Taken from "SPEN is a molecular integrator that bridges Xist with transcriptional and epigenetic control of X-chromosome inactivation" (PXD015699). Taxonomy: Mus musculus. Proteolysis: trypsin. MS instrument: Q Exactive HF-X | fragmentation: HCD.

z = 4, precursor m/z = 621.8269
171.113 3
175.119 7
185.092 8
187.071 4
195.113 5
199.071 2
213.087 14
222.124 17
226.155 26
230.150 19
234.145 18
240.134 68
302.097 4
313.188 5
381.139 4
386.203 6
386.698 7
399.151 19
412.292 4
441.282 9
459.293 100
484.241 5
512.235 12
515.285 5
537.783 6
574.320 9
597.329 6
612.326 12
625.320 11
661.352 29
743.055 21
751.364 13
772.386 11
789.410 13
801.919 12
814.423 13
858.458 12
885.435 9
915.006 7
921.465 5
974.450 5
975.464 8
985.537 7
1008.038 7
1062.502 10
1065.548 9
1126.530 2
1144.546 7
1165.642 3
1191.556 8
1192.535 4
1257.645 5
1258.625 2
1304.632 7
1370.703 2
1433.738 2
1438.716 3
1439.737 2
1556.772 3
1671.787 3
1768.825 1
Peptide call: EKPDGELLGIKLESGEQSDPKSK
Confidence: high
Alternative assignments: none in contention
Mods: none | Elemental formula: C106H178N28O40 | Calculated monoisotopic mass: 2483.2755 Da | Share of listed intensity explained: 77% | Cleavages seen: 14 of 22 | Source protein: Treacle protein (Tcof1, O08784) | Taxon: Mus musculus | Residues whose order the peaks leave open: E1-K2, G5-E6, G9-K11, S14-E16, P20-K21, S22-K23
Fragment ions:
| m/z | ion |
|---|---|
| 171.113 | internal-LG |
| 185.092 | internal-PD-CO |
| 187.071 | internal-GE |
| 213.087 | internal-PD |
| 226.155 | internal-KP |
| 230.150 | y4^2 |
| 234.145 | y2 |
| 240.134 | b2-H2O |
| 302.097 | internal-DGE |
| 313.188 | internal-PKS |
| 386.203 | y7-H2O^2 |
| 386.698 | y7-NH3^2 |
| 399.151 | internal-PDGE |
| 412.292 | internal-LGIK |
| 441.282 | y4-H2O |
| 459.293 | y4 |
| 512.235 | internal-PDGEL |
| 574.320 | y5 |
| 625.320 | internal-PDGELL |
| 661.352 | y6 |
| 743.055 | y21^3 |
| 751.364 | b7-H2O |
| 772.386 | y7-NH3 |
| 789.410 | y7 |
| 801.919 | y15^2 |
| 858.458 | y16^2 |
| 915.006 | y17^2 |
| 921.465 | b9-H2O |
| 1008.038 | y19^2 |
| 1062.502 | y10 |
| 1065.548 | y20^2 |
| 1191.556 | y11 |
| 1304.632 | y12 |